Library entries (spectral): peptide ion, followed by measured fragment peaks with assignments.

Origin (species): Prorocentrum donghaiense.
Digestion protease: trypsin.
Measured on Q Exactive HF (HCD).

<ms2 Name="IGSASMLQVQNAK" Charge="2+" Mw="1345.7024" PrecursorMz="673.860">
<masses>101.07 104.05 110.07 115.09 120.08 129.10 130.09 131.08 136.08 143.08 143.12 145.06 147.11 157.13 158.09 159.08 159.09 166.97 169.10 171.11 173.13 175.12 185.13 186.09 198.09 201.12 203.08 213.12 217.14 218.15 219.08 228.13 240.13 242.15 244.17 258.14 260.20 263.14 283.14 283.18 301.19 302.15 304.38 311.17 315.16 332.19 412.27 415.24 416.08 432.31 442.23 443.23 460.25 529.25 559.32 670.35 687.38 800.47 801.46 908.43 931.51 1018.53 1233.62 1234.61</masses>
<heights>261 96 216 74 397 999 360 91 277 76 199 74 724 93 68 253 97 875 86 474 201 582 168 69 196 71 70 70 75 187 78 180 407 283 80 402 230 86 78 101 73 330 145 193 68 308 314 240 110 67 76 203 331 80 402 199 421 431 256 80 339 495 273 84</heights>
<ann>"imm. Q" "imm. M" "" "" "" "y1-H2O" "y1-NH3" "SA-CO internal" "" "" "a2" "GS internal" "y1" "" "NA-CO internal" "SA internal" "" "" "" "b2" "" "" "" "NA internal" "" "y2-NH3" "" "" "" "y2" "SM internal" "QV internal" "b3-H2O" "LQ internal" "" "b3" "" "" "" "" "" "" "" "b4-H2O" "y3-NH3" "y3" "" "" "" "" "" "y4-NH3" "y4" "b6-H2O" "y5" "y6-NH3" "y6" "y7" "" "" "y8" "y9" "y12" ""</ann>
</ms2>
Estimated probability: 0.99

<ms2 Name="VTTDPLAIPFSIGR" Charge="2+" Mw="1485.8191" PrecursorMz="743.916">
<masses>101.07 110.07 120.08 128.11 129.10 130.09 132.08 136.08 143.12 147.11 155.12 159.09 173.13 175.12 183.11 183.15 185.09 185.13 185.16 187.09 199.07 201.12 211.14 215.14 216.11 217.08 230.08 232.14 244.11 282.18 284.16 300.12 318.13 319.17 326.17 367.27 381.18 381.25 395.27 397.21 399.18 406.20 417.20 498.25 505.27 599.30 604.34 611.34 659.35 676.38 698.37 717.42 789.46 795.50 804.46 860.50 891.49 973.59 1019.54 1070.63 1079.55 1148.59 1185.66 1286.71</masses>
<heights>31 41 160 113 85 35 41 154 30 55 33 103 306 113 157 199 69 34 34 38 29 407 171 30 51 39 39 35 196 320 114 78 86 39 56 90 33 35 113 69 53 87 71 48 110 40 113 28 49 999 43 42 255 35 48 303 44 95 40 667 32 29 77 75</heights>
<ann>"" "" "imm. F" "" "" "" "" "" "" "" "" "" "a2" "y1" "b2-H2O" "PL-CO internal" "" "LA internal" "" "" "TD-H2O internal" "b2" "PL internal" "" "" "TD internal" "" "y2" "" "PLA internal" "b3-H2O" "TTD-H2O internal" "TTD internal" "" "DPL internal" "" "" "" "PLAI internal" "DPLA internal" "b4-H2O" "" "b4" "" "" "" "" "" "y6-NH3" "y6" "b7" "" "y7" "" "" "y8" "" "y9" "" "y10" "" "" "y11" "y12"</ann>
</ms2>
Estimated probability: 0.99